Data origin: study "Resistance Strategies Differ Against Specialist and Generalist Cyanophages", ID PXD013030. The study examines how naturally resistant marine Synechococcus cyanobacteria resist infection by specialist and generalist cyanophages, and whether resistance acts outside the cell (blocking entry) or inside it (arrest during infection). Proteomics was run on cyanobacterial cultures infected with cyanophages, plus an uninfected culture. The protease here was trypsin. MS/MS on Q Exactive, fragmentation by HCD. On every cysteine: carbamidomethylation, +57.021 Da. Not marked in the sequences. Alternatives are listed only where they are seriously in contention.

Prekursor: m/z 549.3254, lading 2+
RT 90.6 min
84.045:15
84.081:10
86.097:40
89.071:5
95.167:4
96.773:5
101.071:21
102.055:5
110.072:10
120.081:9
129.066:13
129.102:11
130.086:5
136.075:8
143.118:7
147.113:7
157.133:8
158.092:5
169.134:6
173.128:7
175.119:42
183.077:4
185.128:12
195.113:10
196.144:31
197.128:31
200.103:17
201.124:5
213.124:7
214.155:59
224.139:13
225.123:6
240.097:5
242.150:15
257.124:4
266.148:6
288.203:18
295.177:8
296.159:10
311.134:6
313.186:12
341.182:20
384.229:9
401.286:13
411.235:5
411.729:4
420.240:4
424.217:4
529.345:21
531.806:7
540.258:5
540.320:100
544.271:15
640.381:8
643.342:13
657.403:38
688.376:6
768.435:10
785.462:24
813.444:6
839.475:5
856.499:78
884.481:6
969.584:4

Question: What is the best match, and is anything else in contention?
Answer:
- QIAQQQLLR | 99%

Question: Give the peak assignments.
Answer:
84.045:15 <immonium Q-NH3>
84.081:10 <unknown>
86.097:40 <immonium L/I>
89.071:5 <unknown>
95.167:4 <unknown>
96.773:5 <unknown>
101.071:21 <a1>
102.055:5 <unknown>
110.072:10 <unknown>
120.081:9 <unknown>
129.066:13 <unknown>
129.102:11 <unknown>
130.086:5 <unknown>
136.075:8 <unknown>
143.118:7 <unknown>
147.113:7 <unknown>
157.133:8 <int. IA-CO>
158.092:5 <y1-NH3>
169.134:6 <unknown>
173.128:7 <unknown>
175.119:42 <y1>
183.077:4 <unknown>
185.128:12 <int. IA>
195.113:10 <unknown>
196.144:31 <unknown>
197.128:31 <unknown>
200.103:17 <int. AQ>
201.124:5 <unknown>
213.124:7 <unknown>
214.155:59 <a2>
224.139:13 <b2-H2O>
225.123:6 <b2-NH3>
240.097:5 <unknown>
242.150:15 <b2>
257.124:4 <int. QQ>
266.148:6 <unknown>
288.203:18 <y2>
295.177:8 <b3-H2O>
296.159:10 <b3-NH3>
311.134:6 <unknown>
313.186:12 <b3>
341.182:20 <unknown>
384.229:9 <unknown>
401.286:13 <y3>
411.235:5 <unknown>
411.729:4 <unknown>
420.240:4 <y7-NH3++>
424.217:4 <b4-NH3>
529.345:21 <y4>
531.806:7 <unknown>
540.258:5 <unknown>
540.320:100 <parent-H2O++>
544.271:15 <unknown>
640.381:8 <y5-NH3>
643.342:13 <unknown>
657.403:38 <y5>
688.376:6 <unknown>
768.435:10 <y6-NH3>
785.462:24 <y6>
813.444:6 <unknown>
839.475:5 <y7-NH3>
856.499:78 <y7>
884.481:6 <unknown>
969.584:4 <y8>

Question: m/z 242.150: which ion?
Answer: m/z 242.150 is assigned as b2, that is, the first 2 residues (QI), charge 1+.

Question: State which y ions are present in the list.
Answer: y1, y2, y3, y4, y5, y6, y7 and y8.